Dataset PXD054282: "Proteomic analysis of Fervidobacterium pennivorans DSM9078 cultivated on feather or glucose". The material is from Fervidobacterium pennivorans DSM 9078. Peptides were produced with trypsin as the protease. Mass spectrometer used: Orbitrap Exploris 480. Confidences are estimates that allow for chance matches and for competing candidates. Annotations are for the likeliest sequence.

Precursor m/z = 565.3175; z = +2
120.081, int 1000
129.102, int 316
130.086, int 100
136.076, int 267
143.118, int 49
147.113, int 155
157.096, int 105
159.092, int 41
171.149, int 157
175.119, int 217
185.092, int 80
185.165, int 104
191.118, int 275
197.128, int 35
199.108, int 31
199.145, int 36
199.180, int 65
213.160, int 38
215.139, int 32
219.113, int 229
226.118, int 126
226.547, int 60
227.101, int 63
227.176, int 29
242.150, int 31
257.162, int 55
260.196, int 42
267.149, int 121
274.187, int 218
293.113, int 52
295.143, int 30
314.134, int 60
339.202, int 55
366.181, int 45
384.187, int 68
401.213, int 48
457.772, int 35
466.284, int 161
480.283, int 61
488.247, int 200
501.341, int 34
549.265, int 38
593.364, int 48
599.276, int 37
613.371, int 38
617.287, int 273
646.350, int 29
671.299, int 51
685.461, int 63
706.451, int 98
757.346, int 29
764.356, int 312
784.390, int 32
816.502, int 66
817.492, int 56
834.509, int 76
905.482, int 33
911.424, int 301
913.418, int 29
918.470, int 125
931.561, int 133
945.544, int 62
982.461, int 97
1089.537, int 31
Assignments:
| m/z | ion |
|---|---|
| 129.102 | y_1-H2O |
| 130.086 | y_1-NH3 |
| 147.113 | y_1 |
| 157.096 | a_2 |
| 185.092 | b_2 |
| 260.196 | y_2 |
| 314.134 | b_3 |
| 501.341 | y_5 |
| 685.461 | y_7 |
| 757.346 | b_8 |
| 816.502 | y_8 |
| 945.544 | y_9 |
First choice: SPQ(+0.98)MALGAIIK, probability 90%
Modifications: deamidation on Q3; Theoretical neutral mass: 1128.6213 Da; Precursor error: -0.7 ppm; Backbone bonds with an ion: 7 of 10; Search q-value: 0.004; From protein: Hydrogenase, Fe-only (Ferpe_0862, H9UBT3); Organism: Fervidobacterium pennivorans; Precursor neutral mass: 1128.620 Da